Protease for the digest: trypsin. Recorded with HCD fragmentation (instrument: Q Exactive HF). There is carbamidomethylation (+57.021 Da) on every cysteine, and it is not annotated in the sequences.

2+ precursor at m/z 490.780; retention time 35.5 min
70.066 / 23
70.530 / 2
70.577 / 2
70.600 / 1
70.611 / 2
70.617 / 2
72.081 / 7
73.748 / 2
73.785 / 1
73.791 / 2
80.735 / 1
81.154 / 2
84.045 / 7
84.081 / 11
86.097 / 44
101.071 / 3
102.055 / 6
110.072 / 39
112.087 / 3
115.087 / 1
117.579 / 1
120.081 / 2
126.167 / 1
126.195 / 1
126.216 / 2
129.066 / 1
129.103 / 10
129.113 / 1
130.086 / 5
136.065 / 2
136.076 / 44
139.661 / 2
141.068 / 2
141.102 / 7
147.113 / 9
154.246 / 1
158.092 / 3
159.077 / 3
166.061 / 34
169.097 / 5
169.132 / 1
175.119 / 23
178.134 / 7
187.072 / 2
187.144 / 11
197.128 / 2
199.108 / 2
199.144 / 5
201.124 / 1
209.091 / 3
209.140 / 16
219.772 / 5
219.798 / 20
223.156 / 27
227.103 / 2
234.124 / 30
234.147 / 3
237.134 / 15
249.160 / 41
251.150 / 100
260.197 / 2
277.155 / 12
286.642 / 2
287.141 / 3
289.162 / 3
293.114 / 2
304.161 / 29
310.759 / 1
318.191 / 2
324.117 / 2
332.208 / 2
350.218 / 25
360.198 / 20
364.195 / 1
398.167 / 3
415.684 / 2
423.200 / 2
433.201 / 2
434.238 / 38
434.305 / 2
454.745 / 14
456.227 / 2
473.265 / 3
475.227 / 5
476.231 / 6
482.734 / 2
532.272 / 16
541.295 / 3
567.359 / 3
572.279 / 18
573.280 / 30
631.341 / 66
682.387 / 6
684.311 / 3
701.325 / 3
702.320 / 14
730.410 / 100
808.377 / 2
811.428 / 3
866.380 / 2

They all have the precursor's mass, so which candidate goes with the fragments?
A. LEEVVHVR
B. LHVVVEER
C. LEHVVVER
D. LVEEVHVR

B, that is, LHVVVEER.

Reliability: 0.99
Peaks accounted for: y(1) at 175.119 | y(2) at 304.161 | y(3) at 433.201 | y(4) at 532.272 | y(5) at 631.341 | y(6) at 730.410 | y(7)++ at 434.238 | b(2) at 251.150 | b(3) at 350.218 | y(1)-NH3 at 158.092 | b(3)-H2O at 332.208 | a(2) at 223.156 | VV internal at 199.144 | HV-CO internal at 209.140 | HV internal at 237.134 | imm(V) at 72.081 | imm(E-H2O) at 84.045 | imm(L/I) at 86.097 | imm(E) at 102.055 | imm(H) at 110.072 | imm(R-NH3) at 112.087 | imm(R) at 129.113
Apparently also in the isolation window: LYEPDAGGR (2+), giving b(2) at 277.155 | y(3) at 289.162 | y(4) at 360.198 | y(5) at 475.227 | y(6) at 572.279 | y(7) at 701.325